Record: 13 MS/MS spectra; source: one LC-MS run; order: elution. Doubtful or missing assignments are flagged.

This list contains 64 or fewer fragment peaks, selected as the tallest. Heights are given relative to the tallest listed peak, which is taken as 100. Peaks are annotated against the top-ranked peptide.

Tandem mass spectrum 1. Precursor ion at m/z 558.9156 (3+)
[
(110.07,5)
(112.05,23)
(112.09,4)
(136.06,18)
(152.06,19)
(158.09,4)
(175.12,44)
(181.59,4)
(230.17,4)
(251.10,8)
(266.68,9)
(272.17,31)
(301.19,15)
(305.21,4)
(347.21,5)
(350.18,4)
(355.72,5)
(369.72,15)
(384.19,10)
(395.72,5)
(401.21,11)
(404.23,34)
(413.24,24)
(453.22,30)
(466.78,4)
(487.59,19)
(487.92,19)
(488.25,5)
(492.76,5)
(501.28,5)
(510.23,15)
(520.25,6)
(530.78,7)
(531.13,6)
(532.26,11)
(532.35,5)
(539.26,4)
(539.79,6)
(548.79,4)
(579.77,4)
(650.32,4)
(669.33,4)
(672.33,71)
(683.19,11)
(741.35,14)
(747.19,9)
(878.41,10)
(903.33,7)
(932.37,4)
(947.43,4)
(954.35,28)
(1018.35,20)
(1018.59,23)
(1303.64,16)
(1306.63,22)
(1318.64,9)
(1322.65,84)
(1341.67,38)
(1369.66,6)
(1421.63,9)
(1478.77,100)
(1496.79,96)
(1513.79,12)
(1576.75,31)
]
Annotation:
175.12,y1
401.21,y3
488.25,y4
672.33,y6
532.35,b2
266.68,b2²⁺
350.18,b3²⁺
158.09,y1-NH3
384.19,y3-NH3
741.35,y7-H3PO4
878.41,y8-H3PO4
301.19,b3-H3PO4²⁺
369.72,b4-H3PO4²⁺
453.22,b5-H3PO4²⁺
110.07,immonium H
112.09,immonium R-NH3
305.21,cleaved tag
Peptide: [TMTpro]-ARS[Phospho]HS[Phospho]PSSPER - high
Monoisotopic mass: 1673.7249 Da
Order not fixed by the main ion series: A1-R2, H4-S5, P6-S7, P9-E10

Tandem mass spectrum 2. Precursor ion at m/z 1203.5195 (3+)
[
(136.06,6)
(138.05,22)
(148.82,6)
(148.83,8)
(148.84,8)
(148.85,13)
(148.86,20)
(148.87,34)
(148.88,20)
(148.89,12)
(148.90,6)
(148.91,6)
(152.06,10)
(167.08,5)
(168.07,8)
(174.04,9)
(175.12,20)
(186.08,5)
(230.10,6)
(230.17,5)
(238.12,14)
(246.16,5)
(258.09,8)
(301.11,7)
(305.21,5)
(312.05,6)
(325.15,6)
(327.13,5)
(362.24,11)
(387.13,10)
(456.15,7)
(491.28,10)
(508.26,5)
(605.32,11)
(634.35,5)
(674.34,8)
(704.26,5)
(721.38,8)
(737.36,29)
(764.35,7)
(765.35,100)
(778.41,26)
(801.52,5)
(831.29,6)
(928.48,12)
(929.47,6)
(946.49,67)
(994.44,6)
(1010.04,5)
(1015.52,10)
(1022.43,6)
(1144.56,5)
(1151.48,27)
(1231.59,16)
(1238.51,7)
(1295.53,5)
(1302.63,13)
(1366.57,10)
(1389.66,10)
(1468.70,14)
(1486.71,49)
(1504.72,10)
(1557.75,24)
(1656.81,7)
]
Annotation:
175.12,y1
246.16,y2
634.35,y6
721.38,y7
778.41,y8
946.49,y10
362.24,b1
491.28,b2
605.32,b4
765.35,b5
1022.43,b7
1151.48,b8
1238.51,b9
1295.53,b10
1366.57,b11
928.48,y10-H2O
929.47,y10-NH3
1015.52,y11-H3PO4
508.26,y11-H3PO4²⁺
1144.56,y12-H3PO4
1231.59,y13-H3PO4
1302.63,y14-H3PO4
1389.66,y15-H3PO4
1486.71,y16-H3PO4
1557.75,y17-H3PO4
1656.81,y18-H3PO4
737.36,a5
994.44,a7
230.10,internal C[Carbamidomethyl]P-CO
258.09,internal C[Carbamidomethyl]P
301.11,internal AGGD
387.13,internal PC[Carbamidomethyl]E
305.21,cleaved tag
Peptide: [TMTpro]-GEGGC[Carbamidomethyl]PC[Carbamidomethyl]ESGAGGDASTVAPSASES[Phospho]PAGSSSTLAR - high
Monoisotopic mass: 3607.5365 Da
Order not fixed by the main ion series: P6-C7, G12-S25, P26-A27, S30-L33

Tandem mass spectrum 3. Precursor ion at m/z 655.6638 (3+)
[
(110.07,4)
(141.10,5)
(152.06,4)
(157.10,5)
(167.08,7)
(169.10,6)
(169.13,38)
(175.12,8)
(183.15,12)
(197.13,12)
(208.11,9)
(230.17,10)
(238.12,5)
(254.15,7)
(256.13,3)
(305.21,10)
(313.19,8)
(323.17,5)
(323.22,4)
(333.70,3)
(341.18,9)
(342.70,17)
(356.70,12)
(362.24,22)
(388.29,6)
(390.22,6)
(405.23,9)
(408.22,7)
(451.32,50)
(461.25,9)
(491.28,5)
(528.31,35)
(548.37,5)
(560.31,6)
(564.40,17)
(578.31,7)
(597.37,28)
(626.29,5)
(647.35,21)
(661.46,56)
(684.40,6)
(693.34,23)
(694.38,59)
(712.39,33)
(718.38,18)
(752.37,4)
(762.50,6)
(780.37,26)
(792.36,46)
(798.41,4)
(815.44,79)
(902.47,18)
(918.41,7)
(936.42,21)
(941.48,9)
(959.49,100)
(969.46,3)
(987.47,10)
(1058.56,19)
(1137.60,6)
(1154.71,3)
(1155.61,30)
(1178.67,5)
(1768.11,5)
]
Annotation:
175.12,y1
461.25,y4
560.31,y5
647.35,y6
718.38,y7
815.44,y8
408.22,y8²⁺
902.47,y9
959.49,y10
1058.56,y11
1155.61,y12
578.31,y12²⁺
362.24,b1
626.29,b3
798.41,y8-NH3
941.48,y10-H2O
1137.60,y12-H2O
528.31,b3-H3PO4
712.39,b5-H3PO4
792.36,b5-H2O
141.10,internal PA-CO
157.10,internal VG
169.10,internal PA
169.13,internal PV-CO
197.13,internal PV
238.12,internal SPA-H2O
254.15,internal PVG
256.13,internal SPA
341.18,internal SPVG
305.21,cleaved tag
Peptide: [TMTpro]-GPS[Phospho]PSPVGSPASVAQSR - high
Monoisotopic mass: 1963.9689 Da
Order not fixed by the main ion series: P2-S3, P4-S5, A14-S16

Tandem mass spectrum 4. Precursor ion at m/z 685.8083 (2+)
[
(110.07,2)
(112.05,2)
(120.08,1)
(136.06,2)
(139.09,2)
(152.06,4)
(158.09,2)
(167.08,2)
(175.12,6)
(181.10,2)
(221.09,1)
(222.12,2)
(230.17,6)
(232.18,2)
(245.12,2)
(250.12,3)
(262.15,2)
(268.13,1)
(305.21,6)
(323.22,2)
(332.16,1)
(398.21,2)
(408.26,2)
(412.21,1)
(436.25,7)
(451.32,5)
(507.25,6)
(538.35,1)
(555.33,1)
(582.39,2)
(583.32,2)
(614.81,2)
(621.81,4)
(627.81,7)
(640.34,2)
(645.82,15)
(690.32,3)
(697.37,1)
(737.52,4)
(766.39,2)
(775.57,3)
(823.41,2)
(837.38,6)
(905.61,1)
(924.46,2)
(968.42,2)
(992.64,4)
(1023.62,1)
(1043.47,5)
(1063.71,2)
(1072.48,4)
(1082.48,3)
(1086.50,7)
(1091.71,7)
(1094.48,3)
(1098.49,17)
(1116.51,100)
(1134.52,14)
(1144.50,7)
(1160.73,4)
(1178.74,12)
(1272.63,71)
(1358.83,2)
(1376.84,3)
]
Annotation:
175.12,y1
262.15,y2
507.25,y5
436.25,b1
583.32,b2
640.34,b3
697.37,b4
158.09,y1-NH3
245.12,y2-NH3
332.16,y3-NH3
690.32,y8-H3PO4
837.38,y9-H3PO4
766.39,b5-H3PO4
823.41,b6-H3PO4
924.46,b7-H3PO4
408.26,a1
555.33,a2
120.08,immonium F
305.21,cleaved tag
Peptide: [TMTpro]-MFGGS[Phospho]GTSSR - fairly high
Monoisotopic mass: 1369.6022 Da
Order not fixed by the main ion series: G6-S8

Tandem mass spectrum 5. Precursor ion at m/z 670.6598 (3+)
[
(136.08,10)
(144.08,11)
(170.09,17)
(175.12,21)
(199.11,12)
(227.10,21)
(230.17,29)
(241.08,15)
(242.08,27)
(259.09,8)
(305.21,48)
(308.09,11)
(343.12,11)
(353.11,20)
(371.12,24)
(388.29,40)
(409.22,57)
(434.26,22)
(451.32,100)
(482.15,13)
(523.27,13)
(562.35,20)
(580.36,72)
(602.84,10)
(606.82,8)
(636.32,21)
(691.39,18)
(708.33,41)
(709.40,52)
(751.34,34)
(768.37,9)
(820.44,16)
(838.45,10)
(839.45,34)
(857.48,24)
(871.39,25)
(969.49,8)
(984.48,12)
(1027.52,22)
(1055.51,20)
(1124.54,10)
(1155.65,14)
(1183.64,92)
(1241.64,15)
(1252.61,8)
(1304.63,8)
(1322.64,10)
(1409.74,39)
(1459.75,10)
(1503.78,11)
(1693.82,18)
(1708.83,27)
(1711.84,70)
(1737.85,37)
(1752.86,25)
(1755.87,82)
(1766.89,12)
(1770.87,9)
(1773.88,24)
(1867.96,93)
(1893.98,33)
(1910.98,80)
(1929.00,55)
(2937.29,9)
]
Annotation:
175.12,y1
409.22,y3
708.33,y6
871.39,y7
984.48,y8
1055.51,y9
434.26,b1
1124.54,y10-H3PO4
1322.64,y12-H3PO4
857.48,b5-H3PO4
602.84,b8-H3PO4²⁺
1503.78,b11-H3PO4
136.08,immonium Y
305.21,cleaved tag
Peptide: [TMTpro]-ERPTS[Phospho]AIYPSDSFR - fairly high / [TMTpro]-ERPT[Phospho]SAIYPSDSFR - very low
Monoisotopic mass: 2008.9580 Da
Order not fixed by the main ion series: R2-S5, P9-D11, S12-F13

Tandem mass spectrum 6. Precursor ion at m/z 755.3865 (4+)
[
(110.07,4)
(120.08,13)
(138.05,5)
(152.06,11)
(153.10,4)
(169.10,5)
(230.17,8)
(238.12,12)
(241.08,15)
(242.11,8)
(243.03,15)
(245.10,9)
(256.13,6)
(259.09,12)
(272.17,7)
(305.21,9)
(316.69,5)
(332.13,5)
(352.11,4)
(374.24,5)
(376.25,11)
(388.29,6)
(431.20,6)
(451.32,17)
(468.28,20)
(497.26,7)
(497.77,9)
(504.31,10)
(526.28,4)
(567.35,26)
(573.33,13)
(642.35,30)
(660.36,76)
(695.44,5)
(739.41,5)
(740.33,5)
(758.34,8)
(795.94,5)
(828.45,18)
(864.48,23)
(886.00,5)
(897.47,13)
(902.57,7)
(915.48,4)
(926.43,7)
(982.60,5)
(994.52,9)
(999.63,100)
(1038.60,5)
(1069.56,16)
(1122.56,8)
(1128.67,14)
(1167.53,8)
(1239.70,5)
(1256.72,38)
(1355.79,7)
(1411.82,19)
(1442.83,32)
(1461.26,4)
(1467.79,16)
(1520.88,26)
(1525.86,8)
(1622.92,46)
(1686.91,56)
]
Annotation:
272.17,y2
902.57,y5
999.63,y6
1128.67,y7
1256.72,y8
1355.79,y9
1442.83,y10
1686.91,y12
376.25,b1
504.31,b2
758.34,b4
926.43,b6
982.60,y6-NH3
1239.70,y8-NH3
1525.86,y11-CH4SO
1622.92,y12-CH4SO
573.33,b3-H3PO4
660.36,b4-H3PO4
740.33,b4-H2O
828.45,b6-H3PO4
915.48,b7-H3PO4
1167.53,b9-H2O
169.10,internal PA
238.12,internal SPA-H2O
245.10,internal PM[Oxidation]
256.13,internal SPA
332.13,internal PM[Oxidation]S
431.20,internal PM[Oxidation]SV
120.08,immonium F
305.21,cleaved tag
Peptide: [TMTpro]-AQS[Phospho]SPASATFPM[Oxidation]SVQEPPTK[TMTpro]PR - medium / [TMTpro]-AQSS[Phospho]PASATFPM[Oxidation]SVQEPPTK[TMTpro]PR - very low

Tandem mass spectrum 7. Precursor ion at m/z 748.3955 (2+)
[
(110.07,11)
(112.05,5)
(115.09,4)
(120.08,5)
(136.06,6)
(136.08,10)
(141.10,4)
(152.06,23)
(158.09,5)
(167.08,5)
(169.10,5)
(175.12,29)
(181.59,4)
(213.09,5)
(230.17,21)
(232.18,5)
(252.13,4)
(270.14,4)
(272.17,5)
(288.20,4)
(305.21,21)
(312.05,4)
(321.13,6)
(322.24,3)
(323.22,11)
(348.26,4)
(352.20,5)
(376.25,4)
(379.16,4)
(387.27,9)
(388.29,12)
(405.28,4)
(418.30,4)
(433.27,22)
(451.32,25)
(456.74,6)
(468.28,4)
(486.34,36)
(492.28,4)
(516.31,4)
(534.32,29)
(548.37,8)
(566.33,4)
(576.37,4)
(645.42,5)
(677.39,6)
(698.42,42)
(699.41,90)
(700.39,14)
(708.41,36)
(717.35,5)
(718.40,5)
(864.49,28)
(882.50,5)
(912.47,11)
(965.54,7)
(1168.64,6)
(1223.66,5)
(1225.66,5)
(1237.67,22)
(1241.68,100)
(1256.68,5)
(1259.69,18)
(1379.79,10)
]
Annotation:
175.12,y1
288.20,y2
387.27,y3
486.34,y4
698.42,y6
433.27,b1
534.32,b2
158.09,y1-NH3
864.49,y8-H3PO4
965.54,y9-H3PO4
516.31,b2-H2O
700.39,b4-H3PO4
912.47,b6-H3PO4
405.28,a1
699.41,parent-H3PO4²⁺
213.09,internal PD
305.21,cleaved tag
Peptide: [TMTpro]-QTPS[Phospho]PDVVLR - high
Monoisotopic mass: 1494.7768 Da
Order not fixed by the main ion series: P3-S4, P5-D6

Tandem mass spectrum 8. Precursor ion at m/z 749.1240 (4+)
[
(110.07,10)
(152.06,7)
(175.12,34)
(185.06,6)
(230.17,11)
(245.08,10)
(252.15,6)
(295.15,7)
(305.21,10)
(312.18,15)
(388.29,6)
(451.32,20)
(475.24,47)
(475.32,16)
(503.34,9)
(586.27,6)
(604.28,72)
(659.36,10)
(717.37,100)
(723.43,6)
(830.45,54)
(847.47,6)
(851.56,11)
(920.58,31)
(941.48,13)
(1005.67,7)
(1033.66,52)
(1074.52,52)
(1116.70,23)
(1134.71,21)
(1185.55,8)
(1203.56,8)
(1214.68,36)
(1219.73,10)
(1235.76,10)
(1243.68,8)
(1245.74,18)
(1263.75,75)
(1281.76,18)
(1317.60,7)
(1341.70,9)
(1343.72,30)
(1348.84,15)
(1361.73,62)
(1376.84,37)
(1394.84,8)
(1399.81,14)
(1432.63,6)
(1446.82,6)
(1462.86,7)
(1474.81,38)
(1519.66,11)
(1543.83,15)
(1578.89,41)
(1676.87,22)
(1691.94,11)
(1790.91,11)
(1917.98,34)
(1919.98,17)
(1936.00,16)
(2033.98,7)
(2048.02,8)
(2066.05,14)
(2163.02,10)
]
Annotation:
175.12,y1
312.18,y2
475.24,y3
604.28,y4
717.37,y5
830.45,y6
1074.52,y8
1203.56,y9
1317.60,y10
1432.63,y11
1519.66,y12
851.56,b2
1361.73,b6
1474.81,b7
1676.87,b9
1790.91,b10
295.15,y2-NH3
586.27,y4-H2O
941.48,y7-H2O
1185.55,y9-H2O
920.58,b3-H3PO4
1033.66,b4-H3PO4
1134.71,b5-H3PO4
1214.68,b5-H2O
1263.75,b6-H3PO4
1343.72,b6-H2O
1376.84,b7-H3PO4
1543.83,b8-H2O
1578.89,b9-H3PO4
2066.05,b13-H3PO4
1446.82,a7
245.08,internal ED
110.07,immonium H
305.21,cleaved tag
Peptide: [TMTpro]-K[TMTpro]NS[Phospho]ITEISDNEDELLEYHR - high
Monoisotopic mass: 2992.4676 Da
Order not fixed by the main ion series: K1-N2, S3-E6, D12-E13

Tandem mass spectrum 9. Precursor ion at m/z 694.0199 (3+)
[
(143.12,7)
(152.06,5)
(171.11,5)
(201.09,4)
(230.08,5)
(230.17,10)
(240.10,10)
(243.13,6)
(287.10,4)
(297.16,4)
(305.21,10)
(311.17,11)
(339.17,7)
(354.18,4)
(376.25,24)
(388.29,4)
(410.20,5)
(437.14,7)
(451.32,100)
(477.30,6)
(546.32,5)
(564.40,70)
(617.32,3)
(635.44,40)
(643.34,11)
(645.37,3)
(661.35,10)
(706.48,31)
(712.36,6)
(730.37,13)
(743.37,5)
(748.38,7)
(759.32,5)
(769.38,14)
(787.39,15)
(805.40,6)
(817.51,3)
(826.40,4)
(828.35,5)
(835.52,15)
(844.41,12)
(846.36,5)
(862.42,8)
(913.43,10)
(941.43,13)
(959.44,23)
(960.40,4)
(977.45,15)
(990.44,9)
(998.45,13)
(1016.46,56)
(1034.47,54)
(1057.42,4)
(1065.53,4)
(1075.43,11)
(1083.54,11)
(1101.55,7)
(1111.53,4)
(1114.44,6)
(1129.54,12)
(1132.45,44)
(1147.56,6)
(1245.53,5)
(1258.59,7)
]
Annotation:
451.32,y1
564.40,y2
635.44,y3
706.48,y4
835.52,y5
376.25,b1
477.30,b2
759.32,b4
846.36,b5
960.40,b7
1075.43,b8
1132.45,b9
1245.53,b10
817.51,y5-H2O
546.32,b3-H3PO4
661.35,b4-H3PO4
748.38,b5-H3PO4
828.35,b5-H2O
805.40,b6-H3PO4
862.42,b7-H3PO4
977.45,b8-H3PO4
1057.42,b8-H2O
1034.47,b9-H3PO4
1114.44,b9-H2O
1147.56,b10-H3PO4
143.12,internal GL-CO
171.11,internal GL
201.09,internal EA
230.08,internal GGD
243.13,internal LE
287.10,internal GGDG
305.21,cleaved tag
Peptide: [TMTpro]-ATS[Phospho]DSGGDGLEAALK[TMTpro] - high
Monoisotopic mass: 2079.0382 Da
Order not fixed by the main ion series: S3-D4

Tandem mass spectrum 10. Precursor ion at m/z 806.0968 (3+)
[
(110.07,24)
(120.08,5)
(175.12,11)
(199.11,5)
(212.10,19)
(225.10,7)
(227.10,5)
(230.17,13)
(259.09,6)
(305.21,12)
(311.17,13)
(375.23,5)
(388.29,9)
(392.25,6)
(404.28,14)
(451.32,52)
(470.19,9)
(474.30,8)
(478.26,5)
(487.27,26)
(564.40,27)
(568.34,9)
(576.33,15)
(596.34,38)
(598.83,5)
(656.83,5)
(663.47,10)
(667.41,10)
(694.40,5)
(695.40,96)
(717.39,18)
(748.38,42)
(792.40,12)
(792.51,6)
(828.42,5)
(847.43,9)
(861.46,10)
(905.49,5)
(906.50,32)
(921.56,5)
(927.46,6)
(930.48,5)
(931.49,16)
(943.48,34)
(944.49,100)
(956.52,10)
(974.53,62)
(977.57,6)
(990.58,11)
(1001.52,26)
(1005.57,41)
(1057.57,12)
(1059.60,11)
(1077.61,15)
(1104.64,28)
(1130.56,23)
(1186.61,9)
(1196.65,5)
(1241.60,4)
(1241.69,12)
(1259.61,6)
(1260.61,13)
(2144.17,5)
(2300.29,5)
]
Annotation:
451.32,y1
564.40,y2
663.47,y3
792.51,y4
921.56,y5
656.83,y8²⁺
392.25,b1
596.34,b3
695.40,b4
906.50,b6
1005.57,b7
1104.64,b8
1241.69,b9
990.58,y6-H3PO4
1077.61,y7-H3PO4
828.42,b13-H3PO4²⁺
568.34,a3
667.41,a4
977.57,a7
212.10,internal PN
225.10,internal HS
259.09,internal EE
311.17,internal VPN
110.07,immonium H
120.08,immonium F
305.21,cleaved tag
Peptide: [TMTpro]-SGFVPNVVHSS[Phospho]EEVIK[TMTpro] - fairly high / [TMTpro]-SGFVPNVVHS[Phospho]SEEVIK[TMTpro] - very low
Monoisotopic mass: 2415.2696 Da
Order not fixed by the main ion series: G2-F3, P5-N6, S10-S11

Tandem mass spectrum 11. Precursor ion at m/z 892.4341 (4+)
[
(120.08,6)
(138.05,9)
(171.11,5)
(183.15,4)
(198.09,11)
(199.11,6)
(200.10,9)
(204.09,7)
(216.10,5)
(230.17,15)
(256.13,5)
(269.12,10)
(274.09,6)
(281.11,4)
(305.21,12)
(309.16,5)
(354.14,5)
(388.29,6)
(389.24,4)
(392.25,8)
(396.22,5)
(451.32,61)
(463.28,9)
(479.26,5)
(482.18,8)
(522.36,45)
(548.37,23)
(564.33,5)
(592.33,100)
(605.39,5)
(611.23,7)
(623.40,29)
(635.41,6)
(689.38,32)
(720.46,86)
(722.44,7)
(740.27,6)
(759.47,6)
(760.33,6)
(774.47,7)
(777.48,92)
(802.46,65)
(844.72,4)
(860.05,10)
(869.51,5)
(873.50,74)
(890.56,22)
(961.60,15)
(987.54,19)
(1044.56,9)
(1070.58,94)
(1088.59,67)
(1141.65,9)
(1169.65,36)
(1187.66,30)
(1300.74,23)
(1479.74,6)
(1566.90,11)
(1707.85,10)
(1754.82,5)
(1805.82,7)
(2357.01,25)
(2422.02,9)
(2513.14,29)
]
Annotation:
451.32,y1
522.36,y2
623.40,y3
720.46,y4
777.48,y5
389.24,y5²⁺
890.56,y6
961.60,y7
392.25,b1
463.28,b2
592.33,b3
689.38,b4
802.46,b5
873.50,b6
987.54,b7
1088.59,b8
1187.66,b9
1300.74,b10
605.39,y3-H2O
759.47,y5-H2O
1070.58,b8-H2O
1169.65,b9-H2O
564.33,a3
774.47,a5
171.11,internal LG
198.09,internal NT-H2O
199.11,internal PT
200.10,internal AQ
216.10,internal NT
256.13,internal GPT
396.22,internal PLAN
305.21,cleaved tag
Peptide: [TMTpro]-SAEPLANTVLAS[Phospho]ET[Phospho]EEEGNAQALGPTAK[TMTpro] - high
Monoisotopic mass: 3565.7087 Da
Order not fixed by the main ion series: A11-Q21

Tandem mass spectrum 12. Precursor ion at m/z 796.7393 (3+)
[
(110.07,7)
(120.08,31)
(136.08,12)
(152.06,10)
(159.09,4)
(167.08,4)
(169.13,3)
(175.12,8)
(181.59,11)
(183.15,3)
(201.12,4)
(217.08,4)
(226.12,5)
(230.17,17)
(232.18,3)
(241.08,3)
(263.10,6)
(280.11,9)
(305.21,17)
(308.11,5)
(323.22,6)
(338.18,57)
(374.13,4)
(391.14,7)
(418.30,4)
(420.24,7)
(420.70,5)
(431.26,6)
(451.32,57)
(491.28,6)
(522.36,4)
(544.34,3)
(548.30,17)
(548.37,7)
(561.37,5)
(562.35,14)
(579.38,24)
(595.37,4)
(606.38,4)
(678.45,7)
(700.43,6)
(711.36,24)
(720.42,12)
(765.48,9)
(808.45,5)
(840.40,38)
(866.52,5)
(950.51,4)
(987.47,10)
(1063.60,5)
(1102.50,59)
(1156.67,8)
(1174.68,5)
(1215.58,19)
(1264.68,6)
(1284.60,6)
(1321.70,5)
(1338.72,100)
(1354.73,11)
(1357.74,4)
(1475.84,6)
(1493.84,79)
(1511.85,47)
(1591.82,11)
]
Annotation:
451.32,y1
579.38,y2
678.45,y3
765.48,y4
866.52,y5
420.24,b1
491.28,b2
548.30,b3
711.36,b4
840.40,b5
987.47,b6
1102.50,b7
1215.58,b8
561.37,y2-H2O
562.35,y2-NH3
120.08,immonium F
136.08,immonium Y
305.21,cleaved tag
Peptide: [TMTpro]-DAGYEFDIC[Carbamidomethyl]FTSVQK[TMTpro] - high
Monoisotopic mass: 2387.1964 Da
Order not fixed by the main ion series: C9-F10

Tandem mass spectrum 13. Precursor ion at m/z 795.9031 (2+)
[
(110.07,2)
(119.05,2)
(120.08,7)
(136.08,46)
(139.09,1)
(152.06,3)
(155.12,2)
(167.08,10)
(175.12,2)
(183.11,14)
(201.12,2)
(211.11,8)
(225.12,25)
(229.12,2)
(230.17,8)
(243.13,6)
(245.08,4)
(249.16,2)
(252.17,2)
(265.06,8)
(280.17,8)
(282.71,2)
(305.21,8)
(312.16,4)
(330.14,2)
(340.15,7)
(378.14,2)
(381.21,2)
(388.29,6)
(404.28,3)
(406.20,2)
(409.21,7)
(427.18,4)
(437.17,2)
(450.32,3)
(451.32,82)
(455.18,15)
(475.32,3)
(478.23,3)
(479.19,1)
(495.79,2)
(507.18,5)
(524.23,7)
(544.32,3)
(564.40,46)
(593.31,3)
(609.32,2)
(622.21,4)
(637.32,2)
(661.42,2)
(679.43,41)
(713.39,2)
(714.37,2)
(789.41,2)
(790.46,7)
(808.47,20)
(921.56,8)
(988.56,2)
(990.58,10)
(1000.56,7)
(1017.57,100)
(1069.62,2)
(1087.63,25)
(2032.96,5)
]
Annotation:
451.32,y1
564.40,y2
679.43,y3
808.47,y4
921.56,y5
593.31,y7²⁺
243.13,b2
406.20,b3
661.42,y3-H2O
790.46,y4-H2O
990.58,y6-H3PO4
495.79,y6-H3PO4²⁺
1087.63,y7-H3PO4
544.32,y7-H3PO4²⁺
225.12,b2-H2O
201.12,internal DL-CO
229.12,internal DL
245.08,internal ED
265.06,internal PS[Phospho]
378.14,internal PS[Phospho]L
507.18,internal PS[Phospho]LE
622.21,internal PS[Phospho]LED
136.08,immonium Y
305.21,cleaved tag
Peptide: [Acetyl]-SLYPS[Phospho]LEDLK[TMTpro] - high
Monoisotopic mass: 1589.7914 Da
Order not fixed by the main ion series: S1-L2, P4-S5

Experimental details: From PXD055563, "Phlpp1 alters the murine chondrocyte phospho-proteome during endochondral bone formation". Source organism: Mus musculus. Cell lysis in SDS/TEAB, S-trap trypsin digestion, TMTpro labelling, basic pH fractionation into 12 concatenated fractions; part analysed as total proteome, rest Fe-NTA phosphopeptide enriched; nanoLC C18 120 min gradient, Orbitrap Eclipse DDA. Recorded for this sample: material: chondrocytes; extract: phosphopeptide enriched (Fe-NTA); fraction: 02. The digestion used trypsin.